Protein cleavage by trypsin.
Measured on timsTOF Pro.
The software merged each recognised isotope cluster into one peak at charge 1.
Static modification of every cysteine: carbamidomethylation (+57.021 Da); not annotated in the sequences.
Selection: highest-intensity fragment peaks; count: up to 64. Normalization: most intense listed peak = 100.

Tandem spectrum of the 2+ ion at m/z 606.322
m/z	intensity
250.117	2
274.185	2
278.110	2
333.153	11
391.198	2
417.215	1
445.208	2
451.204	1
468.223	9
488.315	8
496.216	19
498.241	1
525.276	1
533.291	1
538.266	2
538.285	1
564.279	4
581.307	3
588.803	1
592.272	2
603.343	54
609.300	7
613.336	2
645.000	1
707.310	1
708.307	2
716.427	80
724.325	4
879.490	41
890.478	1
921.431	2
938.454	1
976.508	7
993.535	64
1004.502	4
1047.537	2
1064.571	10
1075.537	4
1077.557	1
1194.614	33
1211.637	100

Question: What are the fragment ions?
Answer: y2 +VR (274.185) | y3 +K(+86.04) (488.315) | y4 +D (603.343) | y5 +I (716.427) | y6 +Y (879.490) | y7 +N (993.535) | y8 +A (1064.571) | b3 +FAN (333.153) | b4 +Y (496.216) | b5 +I (609.300) | b6 +D (724.325) | b7 +K(+86.04) (938.454) | y7-NH3 (976.508) | y8-NH3 (1047.537) | b5-NH3 (592.272) | b7-NH3 (921.431) | a4 (468.223) | a5 (581.307) | parent (1211.637) | int(NY-CO) (250.117) | int(NY) (278.110) | int(NYI) (391.198)

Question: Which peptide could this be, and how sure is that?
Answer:
- FANYIDK(+86.04)VR (90%)